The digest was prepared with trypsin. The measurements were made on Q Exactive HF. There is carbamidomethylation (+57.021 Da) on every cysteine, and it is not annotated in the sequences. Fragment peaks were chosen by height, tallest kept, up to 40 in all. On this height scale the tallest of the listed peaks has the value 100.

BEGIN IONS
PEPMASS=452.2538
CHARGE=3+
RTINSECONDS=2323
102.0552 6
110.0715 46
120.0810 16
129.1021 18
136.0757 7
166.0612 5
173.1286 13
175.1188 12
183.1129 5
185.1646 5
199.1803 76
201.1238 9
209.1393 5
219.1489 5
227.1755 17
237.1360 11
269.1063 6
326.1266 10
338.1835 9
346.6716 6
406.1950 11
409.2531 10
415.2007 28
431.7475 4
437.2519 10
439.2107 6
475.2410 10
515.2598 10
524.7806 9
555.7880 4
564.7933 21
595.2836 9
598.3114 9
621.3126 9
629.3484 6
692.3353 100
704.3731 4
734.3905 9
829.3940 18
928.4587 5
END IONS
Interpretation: LIVTVHPSFGER [secure]
Molecular formula: C62H99N17O17
Precursor mass error: -0.7 ppm
Share of listed intensity explained: 77%
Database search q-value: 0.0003
Peak identities: 175.1188 y1 +R, 595.2836 y5, 692.3353 y6 +P, 346.6716 y6^2, 829.3940 y7 +H, 415.2007 y7^2, 928.4587 y8 +V, 515.2598 y9^2 +T, 564.7933 y10^2 +V, 227.1755 b2 +LI, 406.1950 y7-H2O^2, 555.7880 y10-H2O^2, 199.1803 a2, 173.1286 internal-VT-CO, 183.1129 internal-VT-H2O, 201.1238 internal-VT, 209.1393 internal-VH-CO, 237.1360 internal-VH, 338.1835 internal-TVH, 437.2519 internal-VTVH, 102.0552 immonium E, 110.0715 immonium H, 120.0810 immonium F